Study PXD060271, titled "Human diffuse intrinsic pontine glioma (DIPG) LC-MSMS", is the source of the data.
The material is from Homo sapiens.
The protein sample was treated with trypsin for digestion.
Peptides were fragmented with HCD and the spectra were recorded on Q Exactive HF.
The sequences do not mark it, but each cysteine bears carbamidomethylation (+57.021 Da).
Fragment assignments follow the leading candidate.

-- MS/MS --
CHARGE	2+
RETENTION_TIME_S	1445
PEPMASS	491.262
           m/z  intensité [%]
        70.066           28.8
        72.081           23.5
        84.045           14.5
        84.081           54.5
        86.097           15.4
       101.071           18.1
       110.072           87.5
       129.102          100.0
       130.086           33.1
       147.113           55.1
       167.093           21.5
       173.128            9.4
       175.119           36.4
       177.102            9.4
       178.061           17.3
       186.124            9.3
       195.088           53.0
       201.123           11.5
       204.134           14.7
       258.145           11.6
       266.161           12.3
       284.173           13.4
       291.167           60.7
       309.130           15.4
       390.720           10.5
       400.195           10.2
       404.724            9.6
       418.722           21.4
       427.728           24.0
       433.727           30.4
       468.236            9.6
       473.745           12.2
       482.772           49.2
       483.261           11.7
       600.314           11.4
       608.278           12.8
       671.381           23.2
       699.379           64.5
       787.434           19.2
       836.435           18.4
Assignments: 147.113 -> y1 +K; 787.434 -> y7; 195.088 -> b2 +GH; 309.130 -> b3 +N; 608.278 -> b6 +VAE; 129.102 -> y1-H2O; 130.086 -> y1-NH3; 258.145 -> y2-NH3; 167.093 -> a2; 72.081 -> Imm-V; 84.045 -> Imm-E-H2O; 84.081 -> Imm-K-NH3; 101.071 -> Imm-Q; 110.072 -> Imm-H
Best hit: GHNVAEVQK
Probability: 99%
Close rivals: none found
Modified residues: none; Calculated mass: 980.5039 Da; Bond coverage: 4 of 8; Source protein: Slit homolog 2 protein (SLIT2, O94813); Organism: Homo sapiens; Stretches of unproven order: G1-H2, V4-E6, V7-Q8